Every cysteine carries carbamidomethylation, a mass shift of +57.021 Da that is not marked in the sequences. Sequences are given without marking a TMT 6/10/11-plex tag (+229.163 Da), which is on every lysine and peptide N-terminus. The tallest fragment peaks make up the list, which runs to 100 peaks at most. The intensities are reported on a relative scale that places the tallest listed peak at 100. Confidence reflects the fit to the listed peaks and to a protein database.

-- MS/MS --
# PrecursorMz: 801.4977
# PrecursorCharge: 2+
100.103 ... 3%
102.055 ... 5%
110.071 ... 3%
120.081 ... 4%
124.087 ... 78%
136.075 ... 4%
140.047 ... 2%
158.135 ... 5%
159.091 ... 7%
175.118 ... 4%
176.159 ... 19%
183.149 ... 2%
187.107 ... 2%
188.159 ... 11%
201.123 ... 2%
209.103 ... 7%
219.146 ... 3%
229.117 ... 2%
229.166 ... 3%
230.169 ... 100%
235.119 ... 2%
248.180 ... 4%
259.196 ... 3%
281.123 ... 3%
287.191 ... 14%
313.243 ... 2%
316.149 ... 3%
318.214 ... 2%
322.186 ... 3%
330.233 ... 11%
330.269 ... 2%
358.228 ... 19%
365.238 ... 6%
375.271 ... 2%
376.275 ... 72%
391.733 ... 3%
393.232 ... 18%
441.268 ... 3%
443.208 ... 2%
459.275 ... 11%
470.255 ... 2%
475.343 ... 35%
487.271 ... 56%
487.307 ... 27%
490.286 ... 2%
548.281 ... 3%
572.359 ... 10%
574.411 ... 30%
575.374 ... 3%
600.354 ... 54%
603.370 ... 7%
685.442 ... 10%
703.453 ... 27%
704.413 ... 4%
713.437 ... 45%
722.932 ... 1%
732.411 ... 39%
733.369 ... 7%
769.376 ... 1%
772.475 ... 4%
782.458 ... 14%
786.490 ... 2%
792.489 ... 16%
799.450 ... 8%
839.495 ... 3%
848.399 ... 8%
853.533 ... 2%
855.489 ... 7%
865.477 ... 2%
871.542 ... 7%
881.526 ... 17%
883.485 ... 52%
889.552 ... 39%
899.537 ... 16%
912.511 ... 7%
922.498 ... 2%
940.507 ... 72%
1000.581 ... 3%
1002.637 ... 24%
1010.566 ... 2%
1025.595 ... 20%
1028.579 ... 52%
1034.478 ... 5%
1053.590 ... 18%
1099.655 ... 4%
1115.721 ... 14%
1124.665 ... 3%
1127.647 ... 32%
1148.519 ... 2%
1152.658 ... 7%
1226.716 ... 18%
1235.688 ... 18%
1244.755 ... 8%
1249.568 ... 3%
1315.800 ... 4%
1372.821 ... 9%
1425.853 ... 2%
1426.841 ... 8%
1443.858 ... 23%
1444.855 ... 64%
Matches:
1. GAELLSVEVVK | 99%
Monoisotopic mass: 1600.9806 Da | Error: +0.2 ppm | Bonds covered: 9 of 10 | From protein: Tudor domain-containing protein (NEMVEDRAFT_v1g246510, A7SP53) | Residues: 1022-1032 | Organism: Nematostella vectensis | Observed mass: 1600.981 Da
Peaks accounted for: whole tag at 230.169 | y1 at 376.275 | b3 at 487.271 | b4 at 600.354 | b8 at 1028.579 | b5 at 713.437 | y6 at 889.552 | y2 at 475.343 | b9 at 1127.647 | y3 at 574.411 | y4 at 703.453 | y7 at 1002.637 | b2 at 358.228 | b10 at 1226.716 | b7-H2O at 881.526 | prec-H2O 2+ at 792.489 | b7 at 899.537 | b1 at 287.191 | b6-H2O at 782.458 | y8 at 1115.721 | a3 at 459.275 | a2 at 330.233 | a4 at 572.359 | y4-H2O at 685.442 | y9 at 1244.755 | y6-H2O at 871.542 | immonium E at 102.055 | a9 at 1099.655 | y10 at 1315.800 | a8 at 1000.581 | a1 at 259.196 | internal SVE at 316.149 | internal VE at 229.117 | internal LS at 201.123 | b8-H2O at 1010.566 | internal SV at 187.107

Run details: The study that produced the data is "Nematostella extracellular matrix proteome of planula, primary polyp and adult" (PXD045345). The sample is from Nematostella vectensis. Conditions of this sample: material: decellularized mesoglea (extracellular matrix). Proteolysis was carried out with trypsin. Instrument for these spectra: Q Exactive.